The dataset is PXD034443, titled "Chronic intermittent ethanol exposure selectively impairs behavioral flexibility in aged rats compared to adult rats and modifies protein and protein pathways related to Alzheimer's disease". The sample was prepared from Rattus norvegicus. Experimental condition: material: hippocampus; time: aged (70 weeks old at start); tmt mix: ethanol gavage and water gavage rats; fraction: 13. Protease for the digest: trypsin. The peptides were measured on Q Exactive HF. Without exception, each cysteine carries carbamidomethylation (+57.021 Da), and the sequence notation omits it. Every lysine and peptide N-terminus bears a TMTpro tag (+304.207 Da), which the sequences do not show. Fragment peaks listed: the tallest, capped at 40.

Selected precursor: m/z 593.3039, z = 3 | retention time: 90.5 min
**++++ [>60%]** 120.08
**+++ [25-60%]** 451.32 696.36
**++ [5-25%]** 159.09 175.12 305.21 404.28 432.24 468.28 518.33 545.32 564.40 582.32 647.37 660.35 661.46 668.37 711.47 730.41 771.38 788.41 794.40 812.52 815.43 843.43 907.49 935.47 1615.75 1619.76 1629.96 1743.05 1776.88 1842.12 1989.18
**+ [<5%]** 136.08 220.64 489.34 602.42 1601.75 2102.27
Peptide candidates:
1. YNNFFQDLAWR [99%]
Calculated monoisotopic mass: 1776.8908 Da
Matched intensity: 60%
Stretches of unproven order: A9-W10
Fragment annotation:
imm(F): 120.08
imm(Y): 136.08
imm(W): 159.09
y1: 175.12
tag ion: 305.21
y3: 432.24
b1: 468.28
y4: 545.32
b2: 582.32
y5: 660.35
a3: 668.37
b3: 696.36
y6-NH3: 771.38
y6: 788.41
a4: 815.43
b4: 843.43
y7: 935.47
Probable co-eluting peptide: VNEM(+15.99)IIGGGM(+15.99)AFTFLK/4 at m/z 592.83, with y1 451.32, b2 518.33, y2 564.40, b3 647.37, y3 711.47, b4 794.40, y4 812.52, b5 907.49